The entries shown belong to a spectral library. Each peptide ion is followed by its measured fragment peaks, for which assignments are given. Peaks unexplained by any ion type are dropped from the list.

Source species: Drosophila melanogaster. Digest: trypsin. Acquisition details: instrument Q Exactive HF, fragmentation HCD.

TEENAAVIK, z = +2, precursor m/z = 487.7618
[72.082,29] (Imm-V),
[74.061,27] (a1),
[84.045,19] (Imm-E-H2O),
[84.082,25] (Imm-K-NH3),
[86.097,98] (Imm-L/I),
[102.056,14] (Imm-E),
[129.103,19] (y1-H2O),
[130.086,16] (y1-NH3),
[147.113,34] (y1),
[203.103,100] (a2),
[231.100,51] (b2),
[244.092,19] (int(EN)),
[260.198,37] (y2),
[359.264,14] (y3),
[386.169,20] (int(ENAA)),
[430.303,13] (y4),
[501.346,16] (y5),
[615.389,22] (y6),
[744.425,54] (y7)
Probability: 99%

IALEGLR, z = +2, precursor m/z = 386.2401
[86.097,100] (Imm-L/I),
[157.134,25] (a2),
[175.119,10] (y1),
[185.129,18] (b2),
[187.072,6] (int(EG)),
[345.225,11] (y3),
[474.267,10] (y4),
[587.353,18] (y5),
[658.391,12] (y6)
Probability: 95%